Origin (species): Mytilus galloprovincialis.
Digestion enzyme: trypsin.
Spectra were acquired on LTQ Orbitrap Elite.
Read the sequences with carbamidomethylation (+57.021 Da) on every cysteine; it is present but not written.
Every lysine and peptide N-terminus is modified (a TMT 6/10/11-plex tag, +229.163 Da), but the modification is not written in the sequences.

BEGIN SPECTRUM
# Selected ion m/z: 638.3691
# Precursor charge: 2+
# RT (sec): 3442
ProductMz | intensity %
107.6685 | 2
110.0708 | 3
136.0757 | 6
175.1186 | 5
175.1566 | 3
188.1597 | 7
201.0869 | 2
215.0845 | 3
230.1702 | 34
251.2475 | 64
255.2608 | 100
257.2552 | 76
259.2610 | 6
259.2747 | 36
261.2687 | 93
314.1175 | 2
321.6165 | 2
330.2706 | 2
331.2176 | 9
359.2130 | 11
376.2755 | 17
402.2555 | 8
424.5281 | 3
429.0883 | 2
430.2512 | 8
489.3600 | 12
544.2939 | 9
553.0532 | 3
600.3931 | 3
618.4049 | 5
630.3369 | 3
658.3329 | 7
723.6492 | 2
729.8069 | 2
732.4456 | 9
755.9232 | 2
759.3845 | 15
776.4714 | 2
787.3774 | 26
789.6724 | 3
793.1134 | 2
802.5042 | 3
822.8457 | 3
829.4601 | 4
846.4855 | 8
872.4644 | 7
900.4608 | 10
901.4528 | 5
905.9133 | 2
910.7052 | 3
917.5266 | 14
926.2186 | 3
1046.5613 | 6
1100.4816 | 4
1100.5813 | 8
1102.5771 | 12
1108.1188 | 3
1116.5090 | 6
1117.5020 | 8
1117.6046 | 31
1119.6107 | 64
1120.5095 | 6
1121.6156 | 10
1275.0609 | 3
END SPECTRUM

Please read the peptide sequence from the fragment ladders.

The 2+ precursor at m/z 638.3691 corresponds to a neutral mass of 1274.724 Da.

Start at 19.018 (water plus a proton) and follow the y series from the C-terminus:
y1 376.2755: +357.2577 = K(+229.16)
y2 489.3600: +113.0845 = L/I
y3 618.4049: +129.0449 = E
y4 732.4456: +114.0407 = N
y5 846.4855: +114.0399 = N
y6 917.5266: +71.0411 = A
From the last y ion to the intact peptide (MH+): 358.20 = E with the terminal +229.16

b series, read from the N-terminus, starting from a proton (1.007):
b1 359.2130: +358.2057 = E with the terminal +229.16
b2 430.2512: +71.0382 = A
b3 544.2939: +114.0427 = N
b4 658.3329: +114.0390 = N
b5 787.3774: +129.0445 = E
b6 900.4608: +113.0834 = L/I
Taking water and the last b ion from MH+ leaves 357.26 = K(+229.16)

The peptide comes out as EANNELK, calculated mass 1274.724 Da. The masses do not tell L from I, so that choice is not read from the ladders.

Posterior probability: 99%
Annotation: y1 = 376.2755 | y2 = 489.3600 | y3 = 618.4049 | y4 = 732.4456 | y5 = 846.4855 | y6 = 917.5266 | b1 = 359.2130 | b2 = 430.2512 | b3 = 544.2939 | b4 = 658.3329 | b5 = 787.3774 | b6 = 900.4608 | y3-H2O = 600.3931 | y5-NH3 = 829.4601 | a1 = 331.2176 | a2 = 402.2555 | a4 = 630.3369 | a5 = 759.3845 | a6 = 872.4644 | cleaved tag = 230.1702